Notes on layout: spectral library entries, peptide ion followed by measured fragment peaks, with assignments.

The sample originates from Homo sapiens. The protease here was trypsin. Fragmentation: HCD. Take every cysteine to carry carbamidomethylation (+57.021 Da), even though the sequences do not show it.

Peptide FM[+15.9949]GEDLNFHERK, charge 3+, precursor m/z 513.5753
110.072;3.8% H immonium | 120.081;83.3% F immonium | 129.103;11.2% y1-18 | 136.076;11.1% | 141.066;3.2% | 147.113;3.0% y1 | 175.120;4.8% | 187.071;4.4% int. GE | 199.180;15.4% | 203.119;14.7%
214.067;3.8% | 214.086;75.1% | 231.113;16.6% b2-64 | 249.161;3.5% | 285.162;9.5% y4(2+) | 295.111;11.1% b2 | 302.099;15.1% int. GED | 303.215;12.3% y2 | 304.162;4.4% | 432.259;17.7% y3
441.223;2.7% | 443.219;15.2% | 449.132;2.8% int. M[+15.9949]GED | 449.541;3.0% | 463.745;4.6% y7-17(2+) | 472.257;15.6% y7(2+) | 480.563;7.7% | 486.565;4.6% | 492.242;16.7% precursor-64(3+) | 521.260;2.7% y8-17(2+)
525.019;2.7% | 529.774;15.2% y8(2+) | 554.317;3.0% | 554.814;11.1% | 556.310;9.0% | 558.758;3.8% | 569.316;20.6% y4 | 588.287;3.0% | 594.293;4.4% y9(2+) | 596.205;3.7% b5
600.269;2.6% | 613.804;3.8% y10-18(2+) | 614.297;3.2% y10-17(2+) | 614.788;3.6% | 622.806;100.0% y10(2+) | 645.292;3.2% b6-64 | 647.843;3.1% | 648.346;3.4% | 655.811;2.8% | 664.323;15.3% y11-64(2+)
687.815;8.9% y11-17(2+) | 696.321;20.9% y11(2+) | 702.337;2.8% | 716.386;13.0% y5 | 761.236;2.7% | 799.471;10.8% | 813.385;3.0% | 830.421;14.3% y6 | 831.437;4.4% | 840.707;3.0%
1058.536;4.0% y8 | 1067.153;2.7% | 1116.488;2.7% | 1454.541;2.9%
Confidence: firm, 99%

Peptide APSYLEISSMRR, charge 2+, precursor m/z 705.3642
112.087;15.6% R-17 immonium | 127.087;20.2% | 136.076;17.7% Y immonium | 141.102;41.7% a2 | 155.082;9.4% | 169.097;28.5% b2 | 175.119;100.0% y1 | 185.092;22.2% int. PS | 223.108;8.3% | 238.118;20.1% b3-18
256.129;29.0% b3 | 330.145;14.5% int. PSY-18 | 348.155;19.8% int. PSY | 373.187;10.3% | 375.209;8.2% y6(2+) | 391.197;25.1% a4 | 401.184;15.3% b4-18 | 419.193;17.6% b4 | 433.246;8.7% | 461.241;13.8% int. PSYL
496.277;8.3% y8(2+) | 504.282;17.8% a5 | 514.267;8.5% b5-18 | 532.272;23.4% b5 | 549.292;8.3% y4 | 577.804;19.5% y9(2+) | 590.280;13.3% int. PSYLE | 603.800;8.3% | 612.315;8.7% y10-18(2+) | 619.297;38.0% y5-17
621.320;30.2% y10(2+) | 636.326;27.0% y5 | 660.839;7.9% y11-18(2+) | 661.326;39.5% b6 | 669.846;56.9% y11(2+) | 684.353;10.6% | 687.357;16.9% | 687.855;20.8% | 690.356;9.7% | 696.359;78.9% precursor-18(2+)
696.857;99.4% precursor-17(2+) | 722.351;10.5% | 732.386;36.8% y6-17 | 733.381;11.2% | 749.407;33.7% y6 | 817.070;8.3% | 817.418;11.9% | 818.419;13.2% | 836.432;8.3% | 861.427;48.1% b8
878.448;31.8% y7 | 887.763;24.3% | 888.096;23.4% | 888.431;11.6% | 974.516;32.1% y8-17 | 991.538;23.2% y8 | 1085.519;9.9% | 1137.581;24.3% y9-17 | 1154.596;12.9% y9 | 1207.599;9.5%
1224.604;29.8% y10-17 | 1235.607;51.1% b11 | 1241.628;19.9% y10 | 1253.621;33.6%
Confidence: firm, 99%

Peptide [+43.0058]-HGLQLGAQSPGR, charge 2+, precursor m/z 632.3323
101.071;2.9% Q immonium | 110.072;16.0% H immonium | 129.102;3.2% | 136.076;2.5% | 147.113;2.8% | 153.077;16.4% a1 | 173.092;2.5% | 175.119;7.6% y1 | 181.072;26.0% b1 | 183.055;3.4%
187.108;13.5% | 195.088;8.5% | 201.087;3.6% | 238.093;13.5% b2 | 284.124;2.4% | 288.202;3.7% | 289.206;4.4% | 296.139;9.7% | 302.135;6.4% | 304.164;3.0%
306.156;10.1% | 308.172;3.6% | 323.182;3.4% a3 | 329.193;11.2% y3 | 332.160;2.6% | 334.151;10.1% | 351.177;9.8% b3 | 411.166;5.9% | 416.224;11.0% y4 | 434.216;4.4%
436.230;4.4% | 447.189;5.1% | 453.198;4.6% | 460.255;5.9% | 462.209;26.5% b4-17 | 479.236;9.2% b4 | 544.284;7.3% y5 | 547.299;4.6% | 549.314;4.4% | 572.714;2.5%
574.767;2.7% | 575.294;9.9% b5-17 | 587.720;3.1% | 588.359;10.1% | 592.322;4.9% b5 | 593.312;3.3% | 601.825;4.0% | 602.320;5.7% | 610.830;100.0% | 614.335;23.6%
615.317;17.4% y6 | 615.808;4.9% | 622.303;2.7% | 623.325;6.9% precursor-18(2+) | 623.820;41.6% precursor-17(2+) | 672.342;49.4% y7 | 724.359;3.8% | 785.426;28.2% y8 | 823.422;2.4% | 896.459;3.6% y9-17
913.483;21.5% y9 | 1026.567;8.2% y10 | 1083.595;28.9% y11 | 1085.582;3.3%
Confidence: firm, 99%

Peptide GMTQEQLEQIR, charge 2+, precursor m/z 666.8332
113.071;23.3% | 119.083;4.4% | 124.526;3.2% | 133.185;3.8% | 149.046;3.9% | 161.075;24.8% a2 | 175.119;29.7% y1 | 189.069;27.7% b2 | 195.077;5.5% | 212.103;7.6% int. TQ-18
225.042;8.5% | 230.114;26.6% int. TQ | 240.098;6.7% | 272.106;10.1% b3-18 | 285.012;6.9% | 288.204;13.2% y2 | 290.116;6.5% b3 | 355.069;29.0% | 359.028;100.0% | 416.261;25.6% y3
429.086;27.7% | 513.273;10.5% y8-18(2+) | 545.305;59.1% y4 | 563.793;8.1% y9-18(2+) | 658.391;42.6% y5 | 769.427;7.5% y6-17 | 786.442;61.9% y6 | 897.478;10.3% y7-18 | 915.489;85.4% y7 | 1043.543;29.3% y8
1062.285;9.6% | 1145.602;11.8%
Confidence: firm, 99%